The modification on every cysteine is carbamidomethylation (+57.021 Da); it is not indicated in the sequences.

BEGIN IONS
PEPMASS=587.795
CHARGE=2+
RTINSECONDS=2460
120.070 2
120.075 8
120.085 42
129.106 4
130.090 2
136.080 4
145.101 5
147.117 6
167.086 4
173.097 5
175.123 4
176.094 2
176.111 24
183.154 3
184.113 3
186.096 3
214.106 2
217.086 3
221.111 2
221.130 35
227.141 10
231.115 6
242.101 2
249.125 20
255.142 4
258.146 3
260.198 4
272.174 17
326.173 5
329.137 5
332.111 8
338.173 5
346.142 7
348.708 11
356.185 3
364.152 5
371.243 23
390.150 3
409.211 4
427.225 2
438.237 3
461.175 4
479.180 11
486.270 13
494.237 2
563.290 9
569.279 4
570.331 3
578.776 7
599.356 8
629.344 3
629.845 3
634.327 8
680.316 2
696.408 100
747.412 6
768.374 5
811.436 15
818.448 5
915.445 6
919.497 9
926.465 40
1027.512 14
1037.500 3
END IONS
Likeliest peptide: FTDDPIDVPR (very high)
Modifications: none; Chemical formula: C52H79N13O18; Calculated mass: 1173.5666 Da; Share of listed intensity explained: 57%; Backbone bonds with an ion: 8 of 9; Source protein: Transcriptional adapter 3 (TADA3, O75528); Organism: Homo sapiens; Measured neutral mass: 1173.575 Da
Interpreted peaks: 272.174 y2+ | 371.243 y3+ | 486.270 y4+ | 599.356 y5+ | 696.408 y6+ | 348.708 y6++ | 811.436 y7+ | 926.465 y8+ | 1027.512 y9+ | 249.125 b2+ | 364.152 b3+ | 479.180 b4+ | 231.115 b2-H2O+ | 346.142 b3-H2O+ | 221.130 a2+ | 326.173 internal-DPI | 332.111 internal-TDD

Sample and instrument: Source organism: Homo sapiens. Which fragmentation method? HCD.